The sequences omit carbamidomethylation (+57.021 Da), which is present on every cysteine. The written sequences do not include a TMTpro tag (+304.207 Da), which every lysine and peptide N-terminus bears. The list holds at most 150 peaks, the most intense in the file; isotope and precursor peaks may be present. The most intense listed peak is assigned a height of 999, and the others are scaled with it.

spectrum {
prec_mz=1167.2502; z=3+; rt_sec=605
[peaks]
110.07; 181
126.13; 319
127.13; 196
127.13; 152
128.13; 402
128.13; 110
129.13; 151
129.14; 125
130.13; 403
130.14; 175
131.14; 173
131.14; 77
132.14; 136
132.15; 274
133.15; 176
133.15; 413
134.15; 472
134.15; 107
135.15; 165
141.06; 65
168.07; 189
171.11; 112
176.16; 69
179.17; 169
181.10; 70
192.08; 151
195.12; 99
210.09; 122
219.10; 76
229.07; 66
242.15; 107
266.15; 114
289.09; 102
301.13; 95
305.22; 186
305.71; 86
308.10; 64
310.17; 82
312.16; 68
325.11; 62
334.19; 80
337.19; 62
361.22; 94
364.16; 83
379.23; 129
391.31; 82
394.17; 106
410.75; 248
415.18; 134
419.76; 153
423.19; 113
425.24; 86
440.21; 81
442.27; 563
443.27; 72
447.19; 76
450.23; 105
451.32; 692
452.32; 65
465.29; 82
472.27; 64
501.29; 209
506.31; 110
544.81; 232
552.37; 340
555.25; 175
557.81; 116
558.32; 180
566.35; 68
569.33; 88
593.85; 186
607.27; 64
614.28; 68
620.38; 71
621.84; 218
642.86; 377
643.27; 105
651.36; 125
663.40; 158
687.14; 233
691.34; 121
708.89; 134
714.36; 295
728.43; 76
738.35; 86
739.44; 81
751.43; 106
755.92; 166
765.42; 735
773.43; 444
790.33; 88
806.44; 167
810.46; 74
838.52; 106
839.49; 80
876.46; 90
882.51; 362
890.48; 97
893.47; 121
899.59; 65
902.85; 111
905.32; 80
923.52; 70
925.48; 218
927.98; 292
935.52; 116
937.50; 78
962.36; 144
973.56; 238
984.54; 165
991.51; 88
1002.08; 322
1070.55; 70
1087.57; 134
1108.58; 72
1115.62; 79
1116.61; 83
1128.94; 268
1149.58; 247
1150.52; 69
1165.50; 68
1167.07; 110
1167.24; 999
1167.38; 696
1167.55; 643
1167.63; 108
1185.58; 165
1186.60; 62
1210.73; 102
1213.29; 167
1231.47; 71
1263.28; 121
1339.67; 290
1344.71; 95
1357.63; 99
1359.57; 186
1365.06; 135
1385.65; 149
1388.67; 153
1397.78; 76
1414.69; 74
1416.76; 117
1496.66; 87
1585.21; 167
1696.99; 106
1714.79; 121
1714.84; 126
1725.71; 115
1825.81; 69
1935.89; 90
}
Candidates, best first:
1. HPVTVYNVSNLQESLEAEEMDEETK (prob. 0.99)
Precursor mass error: -1.0 ppm
Explained intensity: 44%
Backbone bonds with an ion: 13 of 24
Source protein: Zinc finger FYVE domain-containing protein 1 (ZFYVE1, Q9HBF4)
Order not shown by the fragments: P2-T4, V8-S9, N10-E13, S14-E16, A17-E18, E19-M20
Explained peaks: 1167.24 -> precursor³⁺, 451.32 -> y1, 442.27 -> b1, 134.15 -> reporter, 133.15 -> reporter, 130.13 -> reporter, 128.13 -> reporter, 642.86 -> b9-NH3²⁺, 552.37 -> y2, 126.13 -> reporter, 927.98 -> b14-H2O²⁺, 132.15 -> reporter, 410.75 -> b5-H2O²⁺, 1149.58 -> b18-NH3²⁺, 925.48 -> y5, 501.29 -> b6²⁺, 127.13 -> reporter, 110.07 -> Imm-H, 558.32 -> b7²⁺, 133.15 -> reporter, 130.14 -> reporter, 131.14 -> reporter, 755.92 -> b11-H2O²⁺, 1185.58 -> y7, 984.54 -> b15-H2O²⁺, 135.15 -> reporter, 663.40 -> y3-H2O, 419.76 -> b5²⁺, 127.13 -> reporter, 129.13 -> reporter, 1385.65 -> y9, 132.14 -> reporter, 129.14 -> reporter, 651.36 -> b9²⁺, 1714.79 -> y12, 893.47 -> b13²⁺, 128.13 -> reporter, 134.15 -> reporter, 838.52 -> b5, 361.22 -> b4-H2O²⁺, 1496.66 -> y10-H2O, 1116.61 -> b7+i, 739.44 -> b4, 1115.62 -> b7, 131.14 -> reporter, 810.46 -> y4, 443.27 -> b1+i, 620.38 -> b3-H2O, 1825.81 -> y13-H2O, 452.32 -> y1+i

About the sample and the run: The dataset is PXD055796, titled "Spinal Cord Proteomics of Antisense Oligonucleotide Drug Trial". Material from Homo sapiens was analysed. Sample conditions: run type: fraction series; material: spinal cord tissue; extract: high-pH reversed-phase peptide fraction; fraction: 55. The protease here was trypsin. Spectra from Orbitrap Astral, fragmentation method HCD.